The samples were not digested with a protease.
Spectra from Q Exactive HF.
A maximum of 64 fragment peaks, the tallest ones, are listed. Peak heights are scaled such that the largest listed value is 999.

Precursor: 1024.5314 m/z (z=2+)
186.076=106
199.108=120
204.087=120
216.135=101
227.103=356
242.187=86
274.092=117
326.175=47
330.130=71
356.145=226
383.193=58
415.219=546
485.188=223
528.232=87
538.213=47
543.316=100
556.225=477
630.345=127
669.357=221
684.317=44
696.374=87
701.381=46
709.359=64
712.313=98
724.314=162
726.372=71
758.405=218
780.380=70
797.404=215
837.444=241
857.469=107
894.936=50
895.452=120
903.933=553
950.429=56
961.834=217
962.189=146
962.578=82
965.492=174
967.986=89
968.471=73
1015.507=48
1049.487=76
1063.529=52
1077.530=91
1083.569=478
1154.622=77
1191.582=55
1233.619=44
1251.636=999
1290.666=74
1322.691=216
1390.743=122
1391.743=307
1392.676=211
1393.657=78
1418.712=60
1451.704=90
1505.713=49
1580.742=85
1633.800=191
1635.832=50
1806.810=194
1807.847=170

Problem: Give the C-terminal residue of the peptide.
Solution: L/I = leucine or isoleucine.

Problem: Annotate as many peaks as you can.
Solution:
- y4, 415.219
- y5, 543.316
- y6, 630.345
- y7, 701.381
- y8, 758.405
- y9, 857.469
- y11, 1083.569
- y12, 1154.622
- y13, 1251.636
- y14, 1322.691
- y18++, 903.933
- y19++, 967.986
- b2, 242.187
- b6, 726.372
- b7, 797.404
- b9, 965.492
- b11, 1191.582
- b12, 1290.666
- b14, 1418.712
- y18-H2O++, 894.936
- b7-NH3, 780.380
- internal-PE-CO, 199.108
- internal-SK, 216.135
- internal-PE, 227.103
- internal-EEA, 330.130
- internal-PEE, 356.145
- internal-PEVG, 383.193
- internal-PEEE, 485.188
- internal-PEEEA, 556.225

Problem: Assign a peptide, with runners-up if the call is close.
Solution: LKPEEEAPAPEVGASKPEGI
How sure: very high, 99%
Alternative assignments: none found

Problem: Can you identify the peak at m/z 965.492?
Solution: For m/z 965.492, the assignment is b9: the first 9 residues (LKPEEEAPA), charge 1+.

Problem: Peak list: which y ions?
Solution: y4, y5, y6, y7, y8, y9, y11, y12, y13, y14, y18 and y19.

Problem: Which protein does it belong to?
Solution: Vitronectin (VTN, P04004), residues 116 to 135.

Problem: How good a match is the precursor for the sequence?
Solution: Taking 1024.5310 as the calculated m/z, the error equals +0.4 ppm.